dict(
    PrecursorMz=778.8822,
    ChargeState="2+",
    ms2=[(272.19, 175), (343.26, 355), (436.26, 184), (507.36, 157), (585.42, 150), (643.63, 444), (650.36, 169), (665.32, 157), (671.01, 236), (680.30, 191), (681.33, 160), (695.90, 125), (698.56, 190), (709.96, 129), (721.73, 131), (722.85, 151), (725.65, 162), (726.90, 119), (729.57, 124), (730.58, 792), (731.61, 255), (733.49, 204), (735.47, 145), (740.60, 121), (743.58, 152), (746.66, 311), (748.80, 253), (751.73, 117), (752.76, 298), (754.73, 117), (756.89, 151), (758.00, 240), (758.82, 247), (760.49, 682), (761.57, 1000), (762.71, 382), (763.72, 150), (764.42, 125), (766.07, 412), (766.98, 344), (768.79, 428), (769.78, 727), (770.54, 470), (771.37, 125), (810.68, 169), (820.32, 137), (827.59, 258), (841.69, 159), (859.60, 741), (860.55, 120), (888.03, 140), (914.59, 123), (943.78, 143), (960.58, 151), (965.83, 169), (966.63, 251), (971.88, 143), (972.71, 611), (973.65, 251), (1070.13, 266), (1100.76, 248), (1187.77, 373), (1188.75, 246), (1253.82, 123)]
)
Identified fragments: 585.42 -> b6; 643.63 -> y5; 698.56 -> b7; 730.58 -> y6; 731.61 -> y6 13C; 769.78 -> prec-H2O^2; 827.59 -> b8; 859.60 -> y7; 860.55 -> y7 13C; 914.59 -> b9; 972.71 -> y8; 973.65 -> y8 13C; 1100.76 -> y9; 1187.77 -> y10; 1188.75 -> y10 13C; 1253.82 -> b12
Rank 1: PSGQSQLESPIEER
Conf.: 99%
Runners-up: none
PTMs: none | Monoisotopic mass: 1555.7478 Da | Error: +1.3 ppm | Explained intensity: 34% | Cleavages seen: 7 of 13 | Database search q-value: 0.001 | Precursor neutral mass: 1555.750 Da

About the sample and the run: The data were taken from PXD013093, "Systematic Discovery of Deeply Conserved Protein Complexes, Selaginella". Origin (species): Selaginella moellendorffii. The sample: run type: fraction series; material: green tissue; extract: native protein extract, size exclusion chromatography; fraction: SEC fraction 26. For digestion, trypsin was used. The instrument in this experiment was Orbitrap Fusion Lumos. Fragment m/z values are accurate only to about 0.5.